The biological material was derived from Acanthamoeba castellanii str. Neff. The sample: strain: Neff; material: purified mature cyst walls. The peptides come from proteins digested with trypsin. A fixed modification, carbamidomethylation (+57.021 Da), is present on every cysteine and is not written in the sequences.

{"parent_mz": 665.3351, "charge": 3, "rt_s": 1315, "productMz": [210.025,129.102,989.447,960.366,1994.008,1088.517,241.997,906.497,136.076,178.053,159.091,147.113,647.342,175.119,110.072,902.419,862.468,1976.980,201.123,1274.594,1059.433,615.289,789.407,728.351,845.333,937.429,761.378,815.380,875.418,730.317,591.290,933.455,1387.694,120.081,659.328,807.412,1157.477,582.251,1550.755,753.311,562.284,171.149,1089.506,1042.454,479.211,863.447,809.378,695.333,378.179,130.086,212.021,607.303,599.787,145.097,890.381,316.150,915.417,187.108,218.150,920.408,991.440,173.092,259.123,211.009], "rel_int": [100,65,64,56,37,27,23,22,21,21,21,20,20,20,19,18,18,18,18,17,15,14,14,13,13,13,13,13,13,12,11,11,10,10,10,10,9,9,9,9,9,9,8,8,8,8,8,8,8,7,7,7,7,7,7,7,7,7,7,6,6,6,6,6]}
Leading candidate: KSDIYISVVSSSHNVCAK (confidence 90%)
Mods: only the fixed ones
Monoisotopic mass: 1992.9939 Da
Precursor mass error: -5.2 ppm
Matched intensity: 46%
Bond coverage: 14 of 17
From protein: Rab GDP dissociation inhibitor (ACA1_058790, L8GXB4)
Taxon: Acanthamoeba castellanii
Observed mass: 1992.983 Da
Annotated peaks: 147.113 (y1); 218.150 (y2); 378.179 (y3); 591.290 (y5); 728.351 (y6); 815.380 (y7); 902.419 (y8); 989.447 (y9); 1088.517 (y10); 1274.594 (y12); 1387.694 (y13); 1550.755 (y14); 933.455 (y17++); 607.303 (b5); 807.412 (b7); 906.497 (b8); 129.102 (y1-H2O); 130.086 (y1-NH3); 201.123 (y2-NH3); 789.407 (b7-H2O); 659.328 (parent-H2O+++); 1994.008 (parent); 316.150 (int. SDI); 479.211 (int. SDIY); 110.072 (imm(H)); 136.076 (imm(Y))
Further peaks fit a co-eluting peptide: IDTHDINQVDDDYNYR [z=3] - 175.119 (y1); 582.251 (b5); 615.289 (y4); 695.333 (b6); 730.317 (y5); 809.378 (b7); 937.429 (b8); 960.366 (y7); 1059.433 (y8)